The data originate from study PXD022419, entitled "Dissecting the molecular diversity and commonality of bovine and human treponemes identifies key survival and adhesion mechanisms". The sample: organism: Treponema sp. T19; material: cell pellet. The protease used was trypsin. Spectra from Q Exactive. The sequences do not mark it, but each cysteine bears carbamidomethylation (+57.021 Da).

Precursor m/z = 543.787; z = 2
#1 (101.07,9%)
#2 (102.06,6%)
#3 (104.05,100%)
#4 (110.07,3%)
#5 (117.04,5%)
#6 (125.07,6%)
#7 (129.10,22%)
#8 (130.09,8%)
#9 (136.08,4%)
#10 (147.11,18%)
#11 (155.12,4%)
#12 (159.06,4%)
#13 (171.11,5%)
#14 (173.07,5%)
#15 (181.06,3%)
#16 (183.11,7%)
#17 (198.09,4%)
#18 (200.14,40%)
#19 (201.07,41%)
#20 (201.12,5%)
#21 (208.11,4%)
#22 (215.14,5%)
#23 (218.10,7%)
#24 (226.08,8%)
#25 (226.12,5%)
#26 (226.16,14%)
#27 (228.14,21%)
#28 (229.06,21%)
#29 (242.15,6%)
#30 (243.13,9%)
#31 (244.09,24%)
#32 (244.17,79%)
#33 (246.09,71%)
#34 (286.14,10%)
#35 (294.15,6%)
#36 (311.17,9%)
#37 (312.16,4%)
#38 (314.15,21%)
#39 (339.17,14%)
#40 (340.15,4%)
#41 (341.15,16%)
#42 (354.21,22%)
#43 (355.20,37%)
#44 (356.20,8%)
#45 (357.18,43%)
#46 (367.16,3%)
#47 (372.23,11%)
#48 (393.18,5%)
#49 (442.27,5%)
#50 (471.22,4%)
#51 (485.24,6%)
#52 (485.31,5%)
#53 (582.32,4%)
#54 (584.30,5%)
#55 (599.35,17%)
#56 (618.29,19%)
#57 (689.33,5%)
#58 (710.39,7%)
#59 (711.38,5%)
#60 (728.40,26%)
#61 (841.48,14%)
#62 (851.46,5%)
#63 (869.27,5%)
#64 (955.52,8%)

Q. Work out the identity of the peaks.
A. y(1) +K at 147.11; y(2) +P at 244.17; y(3) +Q at 372.23; y(4) +I at 485.31; y(5) +N at 599.35; y(6) +E at 728.40; y(7) +I at 841.48; y(8) +N at 955.52; b(2) +MN at 246.09; y(1)-18 at 129.10; y(1)-17 at 130.09; y(2)-18 at 226.16; y(3)-18 at 354.21; y(3)-17 at 355.20; y(5)-17 at 582.32; y(6)-18 at 710.39; b(2)-17 at 229.06; a(2) at 218.10; internal-NI-28 at 200.14; internal-IE-28 at 215.14; internal-EN-18 at 226.08; internal-QP at 226.12; internal-NI at 228.14; internal-IQ at 242.15; internal-IE at 243.13; internal-EN at 244.09; internal-NIE-18 at 339.17; internal-NIQ at 356.20; internal-NIE at 357.18; internal-ENIQ at 485.24; imm(Q) at 101.07; imm(E) at 102.06; imm(M) at 104.05

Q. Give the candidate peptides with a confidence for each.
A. MNIENIQPK
Match confidence: almost certain
Alternative assignments: none

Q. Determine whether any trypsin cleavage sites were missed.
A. None present.